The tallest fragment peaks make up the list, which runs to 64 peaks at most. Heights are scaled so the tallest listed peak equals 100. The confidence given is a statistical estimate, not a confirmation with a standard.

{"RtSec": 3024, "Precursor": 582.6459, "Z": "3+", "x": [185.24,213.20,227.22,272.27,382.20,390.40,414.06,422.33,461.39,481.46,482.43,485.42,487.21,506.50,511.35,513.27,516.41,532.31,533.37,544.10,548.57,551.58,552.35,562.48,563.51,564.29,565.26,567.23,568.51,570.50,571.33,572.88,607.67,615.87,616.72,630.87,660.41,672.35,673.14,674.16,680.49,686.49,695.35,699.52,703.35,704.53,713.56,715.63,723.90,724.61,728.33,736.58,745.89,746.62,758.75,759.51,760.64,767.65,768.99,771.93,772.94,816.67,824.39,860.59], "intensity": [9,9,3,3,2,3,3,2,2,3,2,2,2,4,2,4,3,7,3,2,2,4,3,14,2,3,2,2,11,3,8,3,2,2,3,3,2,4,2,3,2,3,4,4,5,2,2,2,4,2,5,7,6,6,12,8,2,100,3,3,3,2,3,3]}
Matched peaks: none made
Sequence: no peptide assigned
Observed mass: 1744.916 Da

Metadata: This one is from Mus musculus. The sample: strain: C57BL/6J; material: soleus muscle; treatment: spaceflight. Digestion enzyme: trypsin. The mass spectrometer used for acquisition was LTQ Orbitrap Elite. Expect fragment mass errors of up to 0.5 m/z.